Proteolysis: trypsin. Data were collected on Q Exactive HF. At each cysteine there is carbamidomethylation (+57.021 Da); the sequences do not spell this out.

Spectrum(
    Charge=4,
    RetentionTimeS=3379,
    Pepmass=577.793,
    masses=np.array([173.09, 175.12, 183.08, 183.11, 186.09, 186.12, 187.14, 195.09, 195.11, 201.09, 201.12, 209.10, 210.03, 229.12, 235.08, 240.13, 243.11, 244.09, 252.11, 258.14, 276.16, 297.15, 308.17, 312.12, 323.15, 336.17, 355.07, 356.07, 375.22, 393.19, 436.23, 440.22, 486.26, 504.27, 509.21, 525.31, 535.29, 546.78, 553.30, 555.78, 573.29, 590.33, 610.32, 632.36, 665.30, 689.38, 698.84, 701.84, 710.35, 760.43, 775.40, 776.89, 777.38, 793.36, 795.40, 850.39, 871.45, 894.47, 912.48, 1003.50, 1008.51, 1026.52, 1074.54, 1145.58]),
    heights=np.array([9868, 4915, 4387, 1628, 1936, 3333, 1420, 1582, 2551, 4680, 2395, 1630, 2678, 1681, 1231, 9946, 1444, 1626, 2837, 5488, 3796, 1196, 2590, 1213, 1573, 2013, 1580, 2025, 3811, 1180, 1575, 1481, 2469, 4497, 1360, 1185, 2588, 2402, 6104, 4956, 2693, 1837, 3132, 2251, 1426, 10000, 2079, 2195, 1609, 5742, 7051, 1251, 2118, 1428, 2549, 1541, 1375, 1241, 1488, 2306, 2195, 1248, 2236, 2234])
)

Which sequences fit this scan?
{"EAEKLGQGVNHAADQAGKEVEK": 0.99}

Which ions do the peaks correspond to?
173.09 is a2, 183.08 is b2-H2O, 186.09 is int. GQ, 186.12 is int. GK, 201.09 is b2, 201.12 is int. EV-CO, 209.10 is int. HA, 229.12 is int. EV, 243.11 is int. GQG, 244.09 is int. DQ, 252.11 is int. NH, 258.14 is y2-H2O, 276.16 is y2, 308.17 is y5-NH3++, 312.12 is b3-H2O, 323.15 is int. NHA, 375.22 is y3, 436.23 is y8-NH3++, 440.22 is b4-H2O, 486.26 is y4-H2O, 504.27 is y4, 553.30 is b5-H2O, 573.29 is y11++, 610.32 is b6-H2O, 632.36 is y5, 689.38 is y6, 698.84 is y13++, 701.84 is b14-H2O++, 760.43 is y7, 776.89 is y15++, 795.40 is b8-H2O, 871.45 is y8-NH3, 894.47 is b9-H2O, 912.48 is b9, 1003.50 is y9, 1008.51 is b10-H2O, 1026.52 is b10, 1074.54 is y10, 1145.58 is y11

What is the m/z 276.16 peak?
Ion y2 is the peak at m/z 276.16: the last 2 residues (EK), charge 1+.